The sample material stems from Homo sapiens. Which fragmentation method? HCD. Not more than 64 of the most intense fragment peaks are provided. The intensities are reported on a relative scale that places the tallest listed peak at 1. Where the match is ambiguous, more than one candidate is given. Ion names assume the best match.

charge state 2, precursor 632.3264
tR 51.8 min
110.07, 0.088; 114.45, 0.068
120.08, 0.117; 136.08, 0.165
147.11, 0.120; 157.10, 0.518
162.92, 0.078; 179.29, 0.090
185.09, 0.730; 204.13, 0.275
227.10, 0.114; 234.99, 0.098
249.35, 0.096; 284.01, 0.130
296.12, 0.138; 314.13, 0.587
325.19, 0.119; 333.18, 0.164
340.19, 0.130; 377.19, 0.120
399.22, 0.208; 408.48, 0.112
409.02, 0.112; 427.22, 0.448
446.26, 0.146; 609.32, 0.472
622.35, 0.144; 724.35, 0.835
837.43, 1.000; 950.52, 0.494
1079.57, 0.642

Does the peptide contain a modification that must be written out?
No modifications to list.

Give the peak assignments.
* 136.08 = imm Y
* 147.11 = y1
* 157.10 = a2
* 185.09 = b2
* 204.13 = y2
* 227.10 = int PE
* 296.12 = b3-18
* 314.13 = b3
* 333.18 = y3
* 399.22 = a4
* 427.22 = b4
* 446.26 = y4
* 609.32 = y5
* 724.35 = y6
* 837.43 = y7
* 950.52 = y8
* 1079.57 = y9

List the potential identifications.
SPELIDYLEGK
Assignment confidence: 99%

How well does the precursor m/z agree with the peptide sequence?
Taking 632.3270 as the calculated m/z, the error equals -0.9 ppm.